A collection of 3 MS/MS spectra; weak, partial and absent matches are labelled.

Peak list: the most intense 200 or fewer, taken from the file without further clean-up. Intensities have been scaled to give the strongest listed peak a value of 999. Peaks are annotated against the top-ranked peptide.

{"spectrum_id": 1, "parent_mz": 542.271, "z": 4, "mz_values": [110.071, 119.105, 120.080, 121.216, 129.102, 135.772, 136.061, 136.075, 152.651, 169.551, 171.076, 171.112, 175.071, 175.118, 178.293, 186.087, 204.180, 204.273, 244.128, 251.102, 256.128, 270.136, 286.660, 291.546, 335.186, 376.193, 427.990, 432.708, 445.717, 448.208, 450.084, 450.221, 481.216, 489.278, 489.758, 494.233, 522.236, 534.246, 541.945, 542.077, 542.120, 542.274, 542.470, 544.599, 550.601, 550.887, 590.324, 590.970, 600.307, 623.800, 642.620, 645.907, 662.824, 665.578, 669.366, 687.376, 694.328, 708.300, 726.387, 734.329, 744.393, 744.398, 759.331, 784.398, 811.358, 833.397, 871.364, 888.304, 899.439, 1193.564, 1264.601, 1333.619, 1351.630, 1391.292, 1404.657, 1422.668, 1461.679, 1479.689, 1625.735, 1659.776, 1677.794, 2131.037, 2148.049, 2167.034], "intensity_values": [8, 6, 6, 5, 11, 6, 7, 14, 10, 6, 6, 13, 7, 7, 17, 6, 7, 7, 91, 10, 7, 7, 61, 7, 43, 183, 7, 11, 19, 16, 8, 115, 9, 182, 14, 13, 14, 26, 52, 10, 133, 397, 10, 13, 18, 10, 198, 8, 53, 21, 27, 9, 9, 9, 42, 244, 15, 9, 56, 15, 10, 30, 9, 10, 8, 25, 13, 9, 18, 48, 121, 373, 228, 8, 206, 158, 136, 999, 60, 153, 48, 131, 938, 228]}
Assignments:
  110.071 Imm-H
  175.118 y1
  256.128 internal GPT
  286.660 y5-H2O++
  335.186 y6-H2O++
  376.193 y3
  489.278 y4
  542.274 parent++++
  590.324 y5
  623.800 b11-H2O++
  669.366 y6-H2O
  687.376 y6
  726.387 y7-H2O
  744.398 y7
  784.398 b6
  1193.564 b10
  1264.601 b11
  1333.619 b12-H2O
  1351.630 b12
  1404.657 b13-H2O
  1422.668 b13
  1461.679 b14-H2O
  1479.689 b14
  1659.776 b16-H2O
  1677.794 b16
Assignment: LRQEQENHGTASAGPTLSNR, 90%
Formula: C87H144N32O33
Cleavages seen: 10 of 19
From protein: Protein phosphatase Slingshot homolog 2 (Ssh2, Q5SW75)
Protein positions: 877-896
Order taken from the database: L1-E6, N7-T10, S18-N19

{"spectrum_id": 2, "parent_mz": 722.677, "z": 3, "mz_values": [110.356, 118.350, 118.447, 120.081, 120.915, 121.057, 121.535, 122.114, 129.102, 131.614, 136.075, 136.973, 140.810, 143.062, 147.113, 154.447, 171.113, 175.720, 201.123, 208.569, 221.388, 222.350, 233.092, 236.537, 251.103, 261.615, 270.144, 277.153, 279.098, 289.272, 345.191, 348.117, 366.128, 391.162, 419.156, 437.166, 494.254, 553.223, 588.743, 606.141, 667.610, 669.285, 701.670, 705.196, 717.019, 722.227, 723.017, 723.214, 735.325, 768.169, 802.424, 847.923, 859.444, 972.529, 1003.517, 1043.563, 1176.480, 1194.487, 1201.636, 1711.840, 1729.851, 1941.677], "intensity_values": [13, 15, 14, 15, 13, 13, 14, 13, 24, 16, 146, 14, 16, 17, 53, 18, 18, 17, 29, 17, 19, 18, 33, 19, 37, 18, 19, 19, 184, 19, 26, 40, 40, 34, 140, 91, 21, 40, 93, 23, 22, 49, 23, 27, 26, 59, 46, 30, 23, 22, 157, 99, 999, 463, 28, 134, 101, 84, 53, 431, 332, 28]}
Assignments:
  120.081 Imm-F
  129.102 y1-H2O
  136.075 Imm-Y
  147.113 y1
  277.153 b2
  588.743 b9-H2O++
  859.444 y9
  972.529 y10
  1176.480 b9-H2O
  1194.487 b9
Assignment: YLEQC[Carbamidomethyl]EHSFLPSTSSGVPK, 60% or something else, 40%

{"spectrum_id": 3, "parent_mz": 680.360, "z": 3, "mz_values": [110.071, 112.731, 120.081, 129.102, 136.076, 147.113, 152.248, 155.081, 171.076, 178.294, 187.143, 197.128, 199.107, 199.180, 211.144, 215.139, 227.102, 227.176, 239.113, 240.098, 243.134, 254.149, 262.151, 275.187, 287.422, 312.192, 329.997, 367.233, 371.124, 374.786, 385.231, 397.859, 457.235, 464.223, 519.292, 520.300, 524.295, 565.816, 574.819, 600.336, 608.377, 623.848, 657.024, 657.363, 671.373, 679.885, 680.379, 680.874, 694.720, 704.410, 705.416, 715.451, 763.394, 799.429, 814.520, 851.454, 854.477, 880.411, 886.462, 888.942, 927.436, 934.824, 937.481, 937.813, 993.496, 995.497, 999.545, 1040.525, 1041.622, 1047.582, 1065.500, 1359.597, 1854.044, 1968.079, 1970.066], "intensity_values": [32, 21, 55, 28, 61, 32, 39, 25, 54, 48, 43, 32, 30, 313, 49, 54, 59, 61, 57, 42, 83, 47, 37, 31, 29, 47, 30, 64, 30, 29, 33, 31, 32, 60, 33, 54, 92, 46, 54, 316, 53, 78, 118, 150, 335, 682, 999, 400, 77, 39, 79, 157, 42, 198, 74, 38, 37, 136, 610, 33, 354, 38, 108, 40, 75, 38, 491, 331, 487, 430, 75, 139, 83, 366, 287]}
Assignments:
  129.102 y1-H2O
  147.113 y1
  215.139 a2
  243.134 b2
  600.336 y5
  671.373 y6
  799.429 y7
  886.462 y8
  927.436 b9
  999.545 y9
  1040.525 b10
Assignment: LEGDALEQAIISQAPQVEK, 90%
Formula: C88H147N23O32
Cleavages seen: 8 of 18
From protein: Tyrosine-protein kinase ZAP-70 (Zap70, P43404)
Protein positions: 133-151
Order taken from the database: L1-E2, G3-A9, P15-E18

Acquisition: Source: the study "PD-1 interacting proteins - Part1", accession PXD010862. The sample material stems from Mus musculus. The enzyme used for digestion was trypsin. Spectra were acquired on Orbitrap Fusion Lumos. Note that fragments of known charge are reported as if singly charged.